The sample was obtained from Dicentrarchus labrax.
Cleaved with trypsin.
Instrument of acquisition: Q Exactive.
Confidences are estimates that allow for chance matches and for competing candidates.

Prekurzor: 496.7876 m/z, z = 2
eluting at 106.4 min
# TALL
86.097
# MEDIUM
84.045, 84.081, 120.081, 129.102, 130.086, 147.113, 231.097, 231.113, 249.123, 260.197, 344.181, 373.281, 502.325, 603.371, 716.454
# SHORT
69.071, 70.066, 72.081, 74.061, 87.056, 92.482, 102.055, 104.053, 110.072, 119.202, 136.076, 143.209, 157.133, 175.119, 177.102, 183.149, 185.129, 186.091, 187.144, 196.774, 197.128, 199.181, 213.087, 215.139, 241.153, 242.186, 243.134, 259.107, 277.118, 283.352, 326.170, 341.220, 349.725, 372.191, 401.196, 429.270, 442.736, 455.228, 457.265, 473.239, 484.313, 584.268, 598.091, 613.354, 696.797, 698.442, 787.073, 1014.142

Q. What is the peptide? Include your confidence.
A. EFLTEILK - very strong, 99%

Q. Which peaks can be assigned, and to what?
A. {"Imm-T": 74.061, "Imm-E-H2O": 84.045, "Imm-K-NH3": 84.081, "Imm-L/I": 86.097, "a1": 102.055, "Imm-F": 120.081, "y1-H2O": 129.102, "y1-NH3": 130.086, "y1": 147.113, "int LT-CO": 187.144, "int LT-H2O": 197.128, "int TE-H2O": 213.087, "int LT": 215.139, "int TE": 231.097, "y2-H2O": 242.186, "int EI": 243.134, "a2": 249.123, "b2-H2O": 259.107, "y2": 260.197, "b2": 277.118, "int LTE-H2O": 326.170, "int LTE": 344.181, "y6-H2O 2+": 349.725, "b3-H2O": 372.191, "y3": 373.281, "int LTEI": 457.265, "b4-H2O": 473.239, "y4-H2O": 484.313, "y4": 502.325, "y5": 603.371, "y6-H2O": 698.442, "y6": 716.454}

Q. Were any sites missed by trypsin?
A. No, none.

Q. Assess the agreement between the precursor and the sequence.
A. Referenced to the computed m/z of 496.7868, the error is +1.7 ppm.

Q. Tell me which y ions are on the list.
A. y1, y2, y3, y4, y5 and y6.